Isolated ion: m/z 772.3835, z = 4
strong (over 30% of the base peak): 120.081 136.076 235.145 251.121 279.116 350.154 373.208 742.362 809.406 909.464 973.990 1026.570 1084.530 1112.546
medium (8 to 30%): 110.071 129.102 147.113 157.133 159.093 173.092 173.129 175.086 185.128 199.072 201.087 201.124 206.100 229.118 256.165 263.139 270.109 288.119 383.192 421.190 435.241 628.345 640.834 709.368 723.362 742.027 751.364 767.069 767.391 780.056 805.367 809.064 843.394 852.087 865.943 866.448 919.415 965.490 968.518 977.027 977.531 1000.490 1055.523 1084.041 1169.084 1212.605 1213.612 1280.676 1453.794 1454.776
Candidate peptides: {"MFAIAESLGGYESLAEHPAIMTHASVPEK": 0.99}
Molecular formula: C137H212N34O43S2
Theoretical neutral mass: 3085.4889 Da
Share of listed intensity explained: 71%
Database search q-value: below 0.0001
Order taken from the database: M1-F2, I4-E6, A15-E16, P18-T22, H23-A24, S25-V26, P27-E28
Annotation: y1 at 147.113, y3 at 373.208, y7 at 767.391, y12 at 1280.676, y12 2+ at 640.834, y13 2+ at 709.368, y15 2+ at 809.406, y16 2+ at 865.943, y17 2+ at 909.464, y18 2+ at 973.990, y19 2+ at 1055.523, y20 2+ at 1084.041, y21 2+ at 1112.546, y21 3+ at 742.027, y22 2+ at 1169.084, y23 2+ at 1212.605, b2 at 279.116, b3 at 350.154, b24 3+ at 843.394, y1-H2O at 129.102, y18-NH3 2+ at 965.490, a2 at 251.121, internal AI-CO at 157.133, internal AE-CO at 173.092, internal SL-CO at 173.129, internal AI at 185.128, internal AE at 201.087, internal SL at 201.124, internal AIA at 256.165, internal AES-H2O at 270.109, internal AES at 288.119, H immonium at 110.071, F immonium at 120.081, Y immonium at 136.076, y21 3+ isotope at 742.362, y16 2+ isotope at 866.448

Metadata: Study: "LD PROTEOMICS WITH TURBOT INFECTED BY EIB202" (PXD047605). Sample species: Scophthalmus maximus. Experimental condition: material: liver lipid droplets; time: 48 hours post-injection; treatment: PBS injection (control). The peptides come from proteins digested with trypsin. Run on Q Exactive HF, fragmented with HCD.